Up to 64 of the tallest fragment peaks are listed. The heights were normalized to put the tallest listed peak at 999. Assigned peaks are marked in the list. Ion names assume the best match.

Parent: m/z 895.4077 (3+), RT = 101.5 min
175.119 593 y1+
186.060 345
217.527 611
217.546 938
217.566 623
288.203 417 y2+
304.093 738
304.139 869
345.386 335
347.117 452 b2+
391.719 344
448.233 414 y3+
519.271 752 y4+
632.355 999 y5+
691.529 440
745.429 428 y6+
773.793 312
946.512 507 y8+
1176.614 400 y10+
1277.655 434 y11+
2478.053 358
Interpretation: WC(+57.02)LESSQC(+57.02)QDLTTESNLLAC(+57.02)IR
Posterior probability: 0.90
Next best: none found
Chemical formula: C110H178N32O40S3
Theoretical neutral mass: 2683.2040 Da
Cleavages seen: 10 of 21
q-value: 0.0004
Measured neutral mass: 2683.201 Da
Specificity: one end was not made by the enzyme
Order not shown by the fragments: W1-C2, L3-L11, T13-E14, S15-N16

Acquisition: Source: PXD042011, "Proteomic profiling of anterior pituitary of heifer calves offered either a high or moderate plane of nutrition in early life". The sample is from Bos taurus. Conditions of this sample: material: anterior pituitary; treatment: high plane of nutrition; time: 21 weeks of age. For digestion, trypsin was used. Acquisition: HCD on Q Exactive HF.